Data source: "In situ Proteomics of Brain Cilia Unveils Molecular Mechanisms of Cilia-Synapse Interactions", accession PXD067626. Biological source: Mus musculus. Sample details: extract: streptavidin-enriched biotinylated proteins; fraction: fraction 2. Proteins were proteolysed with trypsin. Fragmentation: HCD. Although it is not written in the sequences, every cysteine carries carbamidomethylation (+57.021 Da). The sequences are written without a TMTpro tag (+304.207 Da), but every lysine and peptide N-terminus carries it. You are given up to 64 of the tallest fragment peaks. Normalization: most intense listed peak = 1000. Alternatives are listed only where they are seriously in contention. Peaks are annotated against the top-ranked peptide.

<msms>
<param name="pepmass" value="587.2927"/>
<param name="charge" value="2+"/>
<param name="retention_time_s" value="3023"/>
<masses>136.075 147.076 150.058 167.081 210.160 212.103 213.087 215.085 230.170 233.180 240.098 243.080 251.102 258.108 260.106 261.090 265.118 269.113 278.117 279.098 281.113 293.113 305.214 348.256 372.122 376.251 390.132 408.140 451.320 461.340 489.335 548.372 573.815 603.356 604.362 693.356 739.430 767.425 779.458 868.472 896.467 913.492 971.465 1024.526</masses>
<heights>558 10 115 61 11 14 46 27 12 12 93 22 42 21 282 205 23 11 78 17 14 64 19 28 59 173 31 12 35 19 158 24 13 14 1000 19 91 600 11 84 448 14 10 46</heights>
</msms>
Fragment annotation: 136.075 -> imm. Y, 150.058 -> y1, 240.098 -> internal-EQ-H2O, 251.102 -> internal-DY-CO, 258.108 -> internal-EQ, 260.106 -> y2-H2O, 261.090 -> y2-NH3, 265.118 -> internal-YE-CO, 278.117 -> y2, 279.098 -> internal-DY, 293.113 -> internal-YE, 305.214 -> cleaved tag, 348.256 -> a1, 376.251 -> b1, 390.132 -> y3-NH3, 408.140 -> internal-DYE, 461.340 -> a2, 489.335 -> b2, 604.362 -> b3, 739.430 -> a4, 767.425 -> b4, 868.472 -> a5, 896.467 -> b5, 1024.526 -> b6
Best match: AIDYEQM
Confidence in the match: secure
Also possible: n/a
Molecular formula: C45[13C]7H81N9[15N]2O17S
Error: +0.0 ppm
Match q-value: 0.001
Species: Mus musculus
Measured neutral mass: 1172.571 Da
Cleavage: one end was not made by the enzyme
Residues whose order the peaks leave open: none